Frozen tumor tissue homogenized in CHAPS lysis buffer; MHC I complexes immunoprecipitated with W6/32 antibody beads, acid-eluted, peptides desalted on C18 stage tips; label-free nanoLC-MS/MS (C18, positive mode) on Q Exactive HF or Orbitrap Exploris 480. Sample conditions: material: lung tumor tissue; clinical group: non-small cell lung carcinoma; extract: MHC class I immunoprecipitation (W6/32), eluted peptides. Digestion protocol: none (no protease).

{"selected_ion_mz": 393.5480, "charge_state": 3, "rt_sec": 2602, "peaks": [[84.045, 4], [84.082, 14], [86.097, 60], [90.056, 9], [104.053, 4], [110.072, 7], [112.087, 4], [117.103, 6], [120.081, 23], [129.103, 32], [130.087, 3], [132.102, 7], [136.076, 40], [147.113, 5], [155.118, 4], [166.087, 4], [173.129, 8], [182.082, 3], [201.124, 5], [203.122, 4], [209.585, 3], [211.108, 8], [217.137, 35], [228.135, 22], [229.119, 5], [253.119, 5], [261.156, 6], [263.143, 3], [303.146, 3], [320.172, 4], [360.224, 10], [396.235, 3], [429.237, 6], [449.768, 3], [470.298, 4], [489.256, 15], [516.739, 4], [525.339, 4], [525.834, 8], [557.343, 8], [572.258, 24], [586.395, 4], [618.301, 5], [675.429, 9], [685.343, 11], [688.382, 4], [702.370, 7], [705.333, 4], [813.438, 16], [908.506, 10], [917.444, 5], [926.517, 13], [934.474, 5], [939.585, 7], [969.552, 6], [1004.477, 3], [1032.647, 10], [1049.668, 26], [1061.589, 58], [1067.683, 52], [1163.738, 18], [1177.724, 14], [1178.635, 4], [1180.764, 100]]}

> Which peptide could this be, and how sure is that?
YRHDLKIYA (very high)

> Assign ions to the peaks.
84.082 [imm(K-NH3)] | 86.097 [imm(L/I)] | 90.056 [y1] | 110.072 [imm(H)] | 112.087 [imm(R-NH3)] | 136.076 [imm(Y)] | 229.119 [b3^2] | 253.119 [y2] | 303.146 [b2-NH3] | 320.172 [b2] | 429.237 [a3] | 470.298 [int. DLKI] | 572.258 [b4] | 685.343 [b5] | 813.438 [b6] | 908.506 [b7-H2O] | 926.517 [b7] | 1178.635 [p]

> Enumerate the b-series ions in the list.
b2, b3, b4, b5, b6 and b7.